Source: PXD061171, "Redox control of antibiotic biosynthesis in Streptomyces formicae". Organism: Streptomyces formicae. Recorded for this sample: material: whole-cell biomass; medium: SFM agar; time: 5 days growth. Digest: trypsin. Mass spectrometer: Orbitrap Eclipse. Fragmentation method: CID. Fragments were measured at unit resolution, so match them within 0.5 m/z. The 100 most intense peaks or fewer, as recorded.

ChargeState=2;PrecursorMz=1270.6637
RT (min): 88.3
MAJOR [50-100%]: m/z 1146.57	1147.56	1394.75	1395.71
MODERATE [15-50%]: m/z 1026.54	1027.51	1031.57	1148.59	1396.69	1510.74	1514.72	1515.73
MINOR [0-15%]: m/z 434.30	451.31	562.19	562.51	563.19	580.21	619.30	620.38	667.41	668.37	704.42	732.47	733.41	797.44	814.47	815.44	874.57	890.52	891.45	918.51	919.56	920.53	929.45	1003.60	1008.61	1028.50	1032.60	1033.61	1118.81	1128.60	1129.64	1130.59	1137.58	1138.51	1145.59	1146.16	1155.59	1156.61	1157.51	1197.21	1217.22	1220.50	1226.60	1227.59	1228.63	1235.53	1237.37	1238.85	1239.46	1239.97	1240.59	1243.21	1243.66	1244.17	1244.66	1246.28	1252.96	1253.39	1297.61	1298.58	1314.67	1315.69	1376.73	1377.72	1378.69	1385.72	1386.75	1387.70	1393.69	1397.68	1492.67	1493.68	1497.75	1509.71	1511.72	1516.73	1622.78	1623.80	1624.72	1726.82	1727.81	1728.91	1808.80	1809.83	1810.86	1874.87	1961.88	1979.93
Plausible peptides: {"(+304.21)-EQGLWLDPAAEPDFSEK(+304.21)": "high, 99%"}
Theoretical neutral mass: 2539.3092 Da; Backbone bonds with an ion: 13 of 16; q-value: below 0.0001; Measured neutral mass: 2539.313 Da; Order not shown by the fragments: E1-G3, S15-E16
Marked peaks:
451.31 y1
619.30 b3
620.38 b3 13C
667.41 y3
668.37 y3 13C
704.42 a4
732.47 b4
733.41 b4 13C
814.47 y4
815.44 y4 13C
890.52 a5
918.51 b5
919.56 b5 13C
929.45 y5
1026.54 y6
1027.51 y6 13C
1031.57 b6
1032.60 b6 13C
1129.64 b7-NH3
1130.59 b7-NH3 13C
1137.58 y7-H2O
1146.57 b7
1155.59 y7
1243.66 b8
1314.67 b9
1315.69 b9 13C
1376.73 y10-H2O
1377.72 y10-NH3
1378.69 y10-NH3 13C
1385.72 b10
1394.75 y10
1509.71 y11
1514.72 b11
1622.78 y12
1726.82 b13
1808.80 y13